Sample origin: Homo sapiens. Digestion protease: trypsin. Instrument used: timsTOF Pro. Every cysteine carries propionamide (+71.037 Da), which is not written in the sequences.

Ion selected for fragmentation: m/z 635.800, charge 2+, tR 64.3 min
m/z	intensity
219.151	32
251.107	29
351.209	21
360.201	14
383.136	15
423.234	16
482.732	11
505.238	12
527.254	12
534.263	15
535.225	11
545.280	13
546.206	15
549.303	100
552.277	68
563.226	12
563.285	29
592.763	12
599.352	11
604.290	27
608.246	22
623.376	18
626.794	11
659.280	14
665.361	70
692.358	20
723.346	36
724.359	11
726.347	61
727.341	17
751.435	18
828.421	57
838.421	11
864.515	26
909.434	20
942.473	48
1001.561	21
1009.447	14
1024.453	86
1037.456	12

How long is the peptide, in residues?
10 residues.

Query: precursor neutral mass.
The value is 1269.585 Da, the product of (m/z − 1.00728) and 2.

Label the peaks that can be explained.
y3 at 351.209, y5 at 549.303, y6 at 723.346, y7 at 909.434, y8 at 1024.453, a2 at 219.151, precursor-H2O^2 at 626.794

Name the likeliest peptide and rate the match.
- FVDWCPTGFK: firm

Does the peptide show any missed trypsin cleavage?
Missed sites: 0.

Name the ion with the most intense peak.
The peak at m/z 549.303 belongs to y5, i.e. the last 5 residues (PTGFK), charge 1+.